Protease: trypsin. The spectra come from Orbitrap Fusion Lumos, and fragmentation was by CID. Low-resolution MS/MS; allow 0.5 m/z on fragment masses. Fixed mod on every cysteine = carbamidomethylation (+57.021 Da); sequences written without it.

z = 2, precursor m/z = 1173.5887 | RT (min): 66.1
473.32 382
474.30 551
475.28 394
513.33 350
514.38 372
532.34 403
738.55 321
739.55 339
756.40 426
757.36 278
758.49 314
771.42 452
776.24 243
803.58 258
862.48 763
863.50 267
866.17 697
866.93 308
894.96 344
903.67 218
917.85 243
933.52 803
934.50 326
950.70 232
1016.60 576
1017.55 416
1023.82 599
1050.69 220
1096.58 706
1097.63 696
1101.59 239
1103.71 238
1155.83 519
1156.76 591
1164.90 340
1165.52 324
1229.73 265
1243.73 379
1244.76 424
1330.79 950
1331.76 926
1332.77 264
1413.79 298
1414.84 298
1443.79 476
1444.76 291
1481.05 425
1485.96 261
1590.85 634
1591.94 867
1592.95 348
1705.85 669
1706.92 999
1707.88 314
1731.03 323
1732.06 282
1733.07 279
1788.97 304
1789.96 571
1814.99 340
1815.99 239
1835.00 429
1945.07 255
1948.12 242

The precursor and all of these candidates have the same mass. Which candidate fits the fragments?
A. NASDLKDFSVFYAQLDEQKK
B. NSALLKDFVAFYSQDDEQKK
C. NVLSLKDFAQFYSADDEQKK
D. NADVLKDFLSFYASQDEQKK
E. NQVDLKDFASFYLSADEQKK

D fits best.

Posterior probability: 99%
Matched peaks:
- b5, 513.33
- y4, 532.34
- b7, 756.40
- y7, 862.48
- y7 iso1, 863.50
- b8, 903.67
- y15^2, 917.85
- y8, 933.52
- y8 iso1, 934.50
- b9, 1016.60
- b9 iso1, 1017.55
- y17^2, 1023.82
- y9, 1096.58
- b10, 1103.71
- p-H2O^2, 1164.90
- y10, 1243.73
- y11, 1330.79
- y11 iso1, 1331.76
- b12, 1413.79
- b12 iso1, 1414.84
- y12, 1443.79
- y12 iso1, 1444.76
- y13, 1590.85
- y14, 1705.85
- b16, 1814.99